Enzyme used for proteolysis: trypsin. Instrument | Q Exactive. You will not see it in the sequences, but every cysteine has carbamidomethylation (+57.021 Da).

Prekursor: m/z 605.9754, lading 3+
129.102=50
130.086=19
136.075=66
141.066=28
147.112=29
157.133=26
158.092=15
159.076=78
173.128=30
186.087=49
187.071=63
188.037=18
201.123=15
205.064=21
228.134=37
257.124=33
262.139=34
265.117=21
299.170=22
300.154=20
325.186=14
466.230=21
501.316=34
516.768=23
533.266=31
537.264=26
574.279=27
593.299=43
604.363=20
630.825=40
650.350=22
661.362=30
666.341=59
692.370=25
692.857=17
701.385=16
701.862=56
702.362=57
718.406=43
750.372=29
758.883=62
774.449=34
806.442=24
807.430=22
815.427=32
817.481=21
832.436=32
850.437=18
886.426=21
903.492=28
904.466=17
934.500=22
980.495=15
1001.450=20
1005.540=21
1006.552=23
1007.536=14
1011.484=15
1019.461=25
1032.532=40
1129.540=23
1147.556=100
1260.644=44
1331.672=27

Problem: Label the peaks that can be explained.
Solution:
m/z 147.112: y1
m/z 262.139: y2
m/z 533.266: y4
m/z 661.362: y5
m/z 774.449: y6
m/z 903.492: y7
m/z 1032.532: y8
m/z 516.768: y8^2+
m/z 1147.556: y9
m/z 574.279: y9^2+
m/z 1260.644: y10
m/z 630.825: y10^2+
m/z 1331.672: y11
m/z 666.341: y11^2+
m/z 701.862: y12^2+
m/z 758.883: y13^2+
m/z 815.427: y14^2+
m/z 187.071: b2
m/z 300.154: b3
m/z 129.102: y1-H2O
m/z 130.086: y1-NH3
m/z 1129.540: y9-H2O
m/z 692.857: y12-H2O^2+
m/z 750.372: y13-NH3^2+
m/z 159.076: a2
m/z 158.092: int. NA-CO
m/z 186.087: int. NA
m/z 228.134: int. LN
m/z 257.124: int. NAA
m/z 299.170: int. ALN
m/z 702.362: y12^2+ isotope

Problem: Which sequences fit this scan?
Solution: DALNAAIDEEIKRDDK
Confidence: 0.99
Alternatives: none

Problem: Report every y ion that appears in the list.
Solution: y1, y2, y4, y5, y6, y7, y8, y9, y10, y11, y12, y13 and y14.

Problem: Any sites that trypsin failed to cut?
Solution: Yes, 2: after K12 and R13.

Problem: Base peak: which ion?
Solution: The ion y9 accounts for m/z 1147.556: the last 9 residues (DEEIKRDDK), charge 1+.